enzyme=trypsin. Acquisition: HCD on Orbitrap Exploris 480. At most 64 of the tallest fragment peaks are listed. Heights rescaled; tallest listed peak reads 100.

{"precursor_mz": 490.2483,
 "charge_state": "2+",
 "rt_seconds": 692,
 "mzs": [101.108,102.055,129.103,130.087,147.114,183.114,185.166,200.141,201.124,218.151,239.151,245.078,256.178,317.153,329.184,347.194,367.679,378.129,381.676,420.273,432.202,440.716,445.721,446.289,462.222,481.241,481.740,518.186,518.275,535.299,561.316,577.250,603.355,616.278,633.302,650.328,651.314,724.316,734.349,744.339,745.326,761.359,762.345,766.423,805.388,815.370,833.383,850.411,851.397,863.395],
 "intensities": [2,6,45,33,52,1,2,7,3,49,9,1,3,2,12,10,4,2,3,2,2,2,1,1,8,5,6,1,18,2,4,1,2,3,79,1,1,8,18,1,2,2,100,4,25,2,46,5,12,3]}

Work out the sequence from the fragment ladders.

Precursor m/z 490.2483, charge 2+, neutral mass 978.482 Da.

Beginning at water plus a proton (19.018), read the y ions from the C-terminus:
y1 147.114: +128.096 = K
y2 218.151: +71.037 = A
y3 347.194: +129.043 = E
y4 462.222: +115.028 = D
y5 577.250: +115.028 = D
y6 724.316: +147.066 = F
How far from the last y ion to MH+? 255.17 = perhaps R + V (order unknown)

With a proton (1.007) as the starting point, the b ladder from the N-terminus reads:
b2 256.178: +255.171 = perhaps R + V (order unknown)
b4 518.275: +262.097 = perhaps D + F, or M + M (order unknown)
b5 633.302: +115.027 = D
b6 762.345: +129.043 = E
b7 833.383: +71.038 = A
Subtract the last b ion from the whole peptide (MH+, less water): 128.10 = K

Putting the steps together: [gap 255.171]FDDEAK. This is not a full sequence.

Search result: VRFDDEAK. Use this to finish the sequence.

255.171 = VR (calculated 255.170)
The whole peptide comes to 978.477 Da, against 978.482 measured.

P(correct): 0.99
Peak identities: 762.345 [b6], 633.302 [b5], 147.114 [y1], 218.151 [y2], 833.383 [b7], 129.103 [y1-H2O], 130.087 [y1-NH3], 805.388 [a7], 518.275 [b4], 734.349 [a6], 329.184 [y3-H2O], 347.194 [y3], 239.151 [b2-NH3], 724.316 [y6], 462.222 [y4], 200.141 [y2-H2O], 481.740 [prec-NH3 2+], 102.055 [immonium E], 481.241 [prec-H2O 2+], 863.395 [y7-NH3], 256.178 [b2], 381.676 [b6 2+], 201.124 [y2-NH3], 616.278 [b5-NH3], 101.108 [immonium K], 745.326 [b6-NH3], 317.153 [b5 2+], 440.716 [y7 2+], 432.202 [y7-NH3 2+], 815.370 [b7-H2O], 378.129 [int. FDD], 245.078 [int. DE], 577.250 [y5], 744.339 [b6-H2O]